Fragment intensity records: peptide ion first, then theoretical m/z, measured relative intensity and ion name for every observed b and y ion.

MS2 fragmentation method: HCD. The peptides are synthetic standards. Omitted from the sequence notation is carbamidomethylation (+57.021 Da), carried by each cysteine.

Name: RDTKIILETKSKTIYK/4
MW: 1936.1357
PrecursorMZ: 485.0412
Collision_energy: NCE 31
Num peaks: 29
147.1128 63 y1
251.1426 9 b4^2+
272.1353 72 b2
307.6847 44 b5^2+
310.1761 24 y2
364.2267 22 b6^2+
370.2211 10 y6^2+
373.1830 11 b3
423.2602 7 y3
441.9343 13 y11^3+
501.2780 77 b4
524.3079 11 y4
543.3296 10 b14^3+
549.3137 26 y9^2+
556.0098 31 y14^3+
597.6840 7 b15^3+
599.8613 6 b10^2+
605.8557 100 y10^2+
614.3621 33 b5
643.3774 22 b11^2+
652.4028 6 y5
662.3978 78 y11^2+
718.9398 33 y12^2+
727.4461 7 b6
739.4349 24 y6
867.5298 7 y7
968.5775 10 y8
969.5728 4 b8
1097.6201 6 y9

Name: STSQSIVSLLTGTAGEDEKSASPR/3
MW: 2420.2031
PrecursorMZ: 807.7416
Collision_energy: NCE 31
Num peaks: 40
175.1190 11 y1
189.0870 61 b2
272.1717 26 y2
276.1190 2 b3
359.2037 24 y3
387.7089 3 y7^2+
404.1776 16 b4
430.2408 16 y4
445.2223 5 y8^2+
491.2096 23 b5
509.7436 3 y9^2+
517.2729 45 y5
538.2543 14 y10^2+
573.7729 21 y11^2+
604.2937 6 b6
624.2968 21 y12^2+
645.3679 28 y6
652.8075 65 y13^2+
703.3313 100 y14^2+
759.8734 76 y15^2+
774.4105 43 y7
790.3941 6 b8
816.4154 41 y16^2+
859.9314 97 y17^2+
889.4374 33 y8
909.4656 80 y18^2+
966.0076 24 y19^2+
1009.5237 34 y20^2+
1018.4800 15 y9
1073.5530 4 y21^2+
1075.5015 82 y10
1117.0690 7 y22^2+
1146.5386 53 y11
1247.5862 28 y12
1304.6077 79 y13
1405.6554 83 y14
1518.7395 25 y15
1631.8235 3 y16
1718.8556 7 y17
1817.9240 2 y18

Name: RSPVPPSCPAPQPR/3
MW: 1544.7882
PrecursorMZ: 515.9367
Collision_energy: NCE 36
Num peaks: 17
175.1190 25 y1
244.1404 2 b2
249.1452 7 y4^2+
269.1608 11 b5^2+
272.1717 14 y2
333.1901 8 y6^2+
413.2054 2 y7^2+
440.2616 100 b4
497.2831 56 y4
553.7742 3 y10^2+
568.3202 13 y5
665.3729 97 y6
721.3992 12 b7
825.4036 10 y7
881.4298 8 b8
912.4356 3 y8
1009.4884 9 y9

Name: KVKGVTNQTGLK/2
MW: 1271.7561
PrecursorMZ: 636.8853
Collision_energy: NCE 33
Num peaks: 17
147.1128 38 y1
228.1707 15 b2
260.1969 12 y2
317.2183 9 y3
356.2656 12 b3
418.2660 17 y4
507.2906 5 b10^2+
523.3036 88 y10^2+
572.8379 14 y11^2+
660.3675 11 y6
761.4152 39 y7
860.4836 14 y8
917.5051 100 y9
1013.5738 9 b10
1045.6000 74 y10
1126.6578 8 b11
1144.6685 24 y11

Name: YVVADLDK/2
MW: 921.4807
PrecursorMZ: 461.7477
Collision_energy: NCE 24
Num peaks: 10
262.1397 2 y2
263.1390 32 b2
330.6818 2 y6^2+
362.2074 3 b3
375.2238 2 y3
490.2508 3 y4
561.2878 17 y5
660.3563 100 y6
661.3555 25 b6
759.4247 11 y7

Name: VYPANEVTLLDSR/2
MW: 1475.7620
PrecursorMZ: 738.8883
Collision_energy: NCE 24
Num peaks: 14
262.1510 6 y2
263.1390 6 b2
377.1779 2 y3
490.2620 2 y4
603.3461 2 y5
607.8224 100 y11^2+
689.3541 6 y12^2+
704.3937 8 y6
803.4622 5 y7
932.5048 2 y8
1046.5476 6 y9
1117.5848 3 y10
1214.6376 15 y11
1215.6256 7 b11

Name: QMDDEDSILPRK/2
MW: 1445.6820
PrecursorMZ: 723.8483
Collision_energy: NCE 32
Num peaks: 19
147.1128 8 y1
260.1064 12 b2
303.2139 6 y2
400.2667 100 y3
479.2718 5 y8^2+
490.1602 3 b4
513.3508 65 y4
536.7853 6 y9^2+
594.2988 8 y10^2+
626.4348 19 y5
650.7955 30 b11^2+
659.8190 6 y11^2+
713.4669 57 y6
734.2297 2 b6
828.4938 48 y7
957.5364 25 y8
1072.5634 22 y9
1187.5902 50 y10
1318.6307 8 y11

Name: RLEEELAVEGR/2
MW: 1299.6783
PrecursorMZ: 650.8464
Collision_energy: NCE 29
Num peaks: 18
175.1190 21 y1
232.1404 100 y2
361.1830 4 y3
399.2350 16 b3
421.2243 4 b7^2+
528.2776 14 b4
531.2885 9 y5
644.3726 20 y6
657.3203 20 b5
770.4043 13 b6
773.4152 17 y7
841.4414 32 b7
902.4578 18 y8
940.5098 27 b8
1031.5004 14 y9
1069.5524 97 b9
1126.5739 15 b10
1144.5845 32 y10

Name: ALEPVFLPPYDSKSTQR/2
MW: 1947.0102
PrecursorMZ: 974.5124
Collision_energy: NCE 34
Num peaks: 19
175.1190 3 y1
185.1284 12 b2
314.1711 4 b3
411.2238 3 b4
491.2572 2 y4
510.2922 3 b5
541.2673 6 y9^2+
589.7936 23 y10^2+
657.3607 7 b6
706.3842 20 y6
770.4447 1 b7
821.4112 3 y7
984.4745 2 y8
1081.5272 11 y9
1178.5801 100 y10
1291.6641 11 y11
1438.7325 8 y12
1537.8009 2 y13
1634.8536 5 y14